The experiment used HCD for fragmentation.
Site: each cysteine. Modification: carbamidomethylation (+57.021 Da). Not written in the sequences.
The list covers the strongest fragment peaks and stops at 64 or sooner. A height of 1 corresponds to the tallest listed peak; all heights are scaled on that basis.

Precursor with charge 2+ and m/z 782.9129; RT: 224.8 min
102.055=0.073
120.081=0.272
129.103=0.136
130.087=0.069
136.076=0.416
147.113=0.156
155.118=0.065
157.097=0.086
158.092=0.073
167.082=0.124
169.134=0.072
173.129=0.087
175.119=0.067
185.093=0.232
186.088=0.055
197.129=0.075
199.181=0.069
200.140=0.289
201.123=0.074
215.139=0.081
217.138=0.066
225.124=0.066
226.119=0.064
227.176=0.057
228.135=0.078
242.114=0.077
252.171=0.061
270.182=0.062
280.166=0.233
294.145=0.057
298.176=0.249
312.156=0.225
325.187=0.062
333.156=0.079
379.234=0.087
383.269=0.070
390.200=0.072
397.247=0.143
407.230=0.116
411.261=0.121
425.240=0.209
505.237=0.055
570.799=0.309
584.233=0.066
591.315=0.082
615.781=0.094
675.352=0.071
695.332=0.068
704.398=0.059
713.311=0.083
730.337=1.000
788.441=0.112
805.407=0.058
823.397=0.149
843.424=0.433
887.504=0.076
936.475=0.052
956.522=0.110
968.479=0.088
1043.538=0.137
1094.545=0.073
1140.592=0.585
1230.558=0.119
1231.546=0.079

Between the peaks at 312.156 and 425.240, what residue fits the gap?
With a residue mass of 113.084, leucine or isoleucine (L/I) matches the gap of 113.084.

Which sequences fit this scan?
[-17.0265]-QLSLPSILPNENEK, probability 99%

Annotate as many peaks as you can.
147.113 [y1]; 390.200 [y3]; 730.337 [y6]; 843.424 [y7]; 1043.538 [y9]; 1140.592 [y10]; 570.799 [y10^2+]; 225.124 [b2]; 312.156 [b3]; 425.240 [b4]; 129.103 [y1-H2O]; 130.087 [y1-NH3]; 713.311 [y6-NH3]; 294.145 [b3-H2O]; 407.230 [b4-H2O]; 591.315 [b6-H2O]; 704.398 [b7-H2O]; 197.129 [a2]; 397.247 [a4]; 157.097 [int. PS-CO]; 167.082 [int. PS-H2O]; 173.129 [int. LS-CO]; 185.093 [int. PS]; 199.181 [int. IL-CO]; 201.123 [int. LS]; 227.176 [int. IL]; 280.166 [int. SLP-H2O]; 298.176 [int. SLP]; 325.187 [int. LPN]; 411.261 [int. LSLP]; 584.233 [int. PNENE]; 102.055 [E immonium]